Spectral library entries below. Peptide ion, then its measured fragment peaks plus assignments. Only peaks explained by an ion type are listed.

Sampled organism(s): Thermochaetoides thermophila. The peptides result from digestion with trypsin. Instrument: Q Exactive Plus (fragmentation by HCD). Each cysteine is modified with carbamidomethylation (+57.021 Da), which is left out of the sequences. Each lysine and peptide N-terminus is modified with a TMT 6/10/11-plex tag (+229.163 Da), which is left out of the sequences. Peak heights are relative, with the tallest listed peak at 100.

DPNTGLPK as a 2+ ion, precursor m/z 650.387
(212.102, 4) [internal-PN]
(230.170, 50) [intact tag]
(345.196, 89) [b(1)]
(370.171, 4) [internal-PNTG]
(376.275, 19) [y(1)]
(473.327, 100) [y(2)]
(556.291, 7) [b(3)]
(586.410, 6) [y(3)]
(629.345, 4) [a(4)]
(641.382, 13) [precursor-H2O++]
(641.868, 31) [precursor-NH3++]
(643.433, 18) [y(4)]
(657.344, 6) [b(4)]
(714.359, 17) [b(5)]
(744.483, 10) [y(5)]
(799.450, 19) [a(6)]
(827.445, 44) [b(6)]
(858.522, 5) [y(6)]
(937.566, 4) [y(7)-H2O]
(955.576, 77) [y(7)]
Est. probability: 0.99

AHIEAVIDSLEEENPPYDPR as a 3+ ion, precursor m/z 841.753
(110.071, 4) [imm H]
(136.075, 13) [imm Y]
(175.119, 12) [y(1)]
(230.170, 14) [intact tag]
(272.171, 100) [y(2)]
(298.139, 6) [internal-IDS-H2O]
(316.149, 3) [internal-IDS]
(340.699, 14) [b(4)++]
(376.218, 39) [b(5)++]
(425.752, 22) [b(6)++]
(438.265, 9) [b(2)]
(473.202, 13) [internal-PPYD]
(482.294, 4) [b(7)++]
(539.807, 13) [b(8)++]
(551.349, 5) [b(3)]
(574.317, 13) [b(9)-H2O++]
(583.325, 6) [b(9)++]
(647.314, 7) [y(5)]
(680.392, 9) [b(4)]
(704.385, 4) [b(11)++]
(727.337, 3) [y(6)-NH3]
(744.366, 28) [y(6)]
(751.431, 15) [b(5)]
(850.497, 24) [b(6)]
(858.411, 6) [y(7)]
(963.584, 7) [b(7)]
(987.445, 4) [y(8)]
(1078.615, 7) [b(8)]
(1116.487, 3) [y(9)]
(1165.637, 5) [b(9)]
(1245.533, 4) [y(10)]
Est. probability: 0.99